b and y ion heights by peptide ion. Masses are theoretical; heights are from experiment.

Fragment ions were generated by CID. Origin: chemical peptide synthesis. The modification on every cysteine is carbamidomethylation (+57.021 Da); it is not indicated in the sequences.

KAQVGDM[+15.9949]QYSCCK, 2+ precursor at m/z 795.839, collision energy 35
599.31 ... 100 b6
992.36 ... 92 y7
1164.41 ... 92 y9
554.21 ... 75 y4
1263.48 ... 42 y10
717.27 ... 33 y5
731.79 ... 33 y12 2+
427.27 ... 25 b4
467.17 ... 25 y3
1037.47 ... 25 b9
307.14 ... 17 y2
696.27 ... 17 y11 2+
746.35 ... 17 b7
845.33 ... 17 y6
874.41 ... 17 b8
1107.39 ... 17 y8
1124.50 ... 17 b10
1284.53 ... 17 b11
1462.58 ... 17 y12
582.71 ... 8 y9 2+
632.24 ... 8 y10 2+
722.79 ... 8 b12 2+

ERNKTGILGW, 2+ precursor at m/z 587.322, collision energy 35
522.80 ... 100 y9 2+
799.44 ... 89 b7
262.12 ... 41 y2
456.77 ... 37 b8 2+
912.53 ... 36 b8
528.29 ... 35 b4
205.10 ... 29 y1
375.20 ... 24 y3
485.28 ... 23 b9 2+
400.19 ... 16 b3
969.55 ... 13 b9
686.36 ... 12 b6
286.15 ... 8 b2
888.49 ... 8 y8
629.34 ... 7 b5
545.31 ... 5 y5
646.36 ... 5 y6
774.45 ... 5 y7
488.29 ... 4 y4
1044.59 ... 1 y9

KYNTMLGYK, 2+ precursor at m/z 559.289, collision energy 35
989.48 ... 100 y8
826.41 ... 58 y7
971.47 ... 19 b8
367.20 ... 12 y3
712.37 ... 11 y6
808.40 ... 10 b7
480.28 ... 8 y4
611.32 ... 7 y5
751.38 ... 7 b6
292.17 ... 5 b2
310.18 ... 3 y2
638.30 ... 3 b5

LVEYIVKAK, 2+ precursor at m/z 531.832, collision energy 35
850.50 ... 100 y7
721.46 ... 40 y6
475.29 ... 28 y8 2+
213.16 ... 26 b2
425.76 ... 25 y7 2+
445.31 ... 23 y4
558.40 ... 20 y5
342.20 ... 13 b3
505.27 ... 13 b4
916.55 ... 12 b8
346.24 ... 8 y3
618.35 ... 8 b5
717.42 ... 6 b6
218.15 ... 5 y2
949.57 ... 4 y8
361.23 ... 2 y6 2+
458.78 ... 2 b8 2+
845.51 ... 1 b7

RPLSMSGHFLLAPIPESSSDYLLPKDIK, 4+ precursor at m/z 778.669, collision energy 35
901.48 ... 100 y16 2+
655.86 ... 95 b12 2+
620.34 ... 69 b11 2+
563.79 ... 61 b10 2+
951.49 ... 48 b26 3+
937.00 ... 46 y17 2+
760.92 ... 45 b14 2+
796.41 ... 45 y14 2+
507.25 ... 38 b9 2+
993.54 ... 30 y18 2+
600.37 ... 22 y5
1062.03 ... 15 b20 2+
433.72 ... 13 b8 2+
704.38 ... 13 b13 2+
713.46 ... 12 y6
989.60 ... 12 y8
1050.09 ... 12 y19 2+
729.37 ... 11 b7
866.43 ... 11 b8
917.49 ... 10 b17 2+
260.20 ... 9 y2
708.36 ... 9 b20 3+
762.71 ... 9 b21 3+
1200.11 ... 9 b22 2+
601.32 ... 8 y16 3+
747.89 ... 8 y13 2+
961.00 ... 8 b18 2+
1123.62 ... 8 y20 2+
1256.65 ... 8 b23 2+
873.97 ... 7 b16 2+
672.35 ... 6 b6
953.51 ... 6 y26 3+
1143.56 ... 6 b21 2+
683.37 ... 5 y12 2+
749.42 ... 5 y20 3+
852.96 ... 5 y15 2+
870.45 ... 5 b24 3+
1310.70 ... 5 b12
454.28 ... 4 b4
495.31 ... 4 y8 2+
670.02 ... 4 b19 3+
795.10 ... 4 y21 3+
826.54 ... 4 y7
843.12 ... 4 y23 3+
915.81 ... 4 y25 3+
1004.52 ... 4 b19 2+
585.32 ... 3 b5
611.99 ... 3 b17 3+
639.85 ... 3 y11 2+
809.45 ... 3 b15 2+
814.11 ... 3 y22 3+
838.10 ... 3 b23 3+
913.15 ... 3 b25 3+
1013.50 ... 3 b9
357.23 ... 2 y6 2+
375.22 ... 2 y3
426.90 ... 2 y11 3+
498.93 ... 2 y13 3+
531.28 ... 2 y14 3+
539.97 ... 2 b15 3+
568.97 ... 2 y15 3+
582.98 ... 2 b16 3+
596.33 ... 2 y10 2+
625.00 ... 2 y17 3+
662.70 ... 2 y18 3+
700.39 ... 2 y19 3+
800.41 ... 2 b22 3+
1104.63 ... 2 y9
1126.58 ... 2 b10
1191.66 ... 2 y10
1365.73 ... 2 y12
1591.82 ... 2 y14
552.82 ... 1 y9 2+
1220.66 ... 1 y22 2+
1264.18 ... 1 y23 2+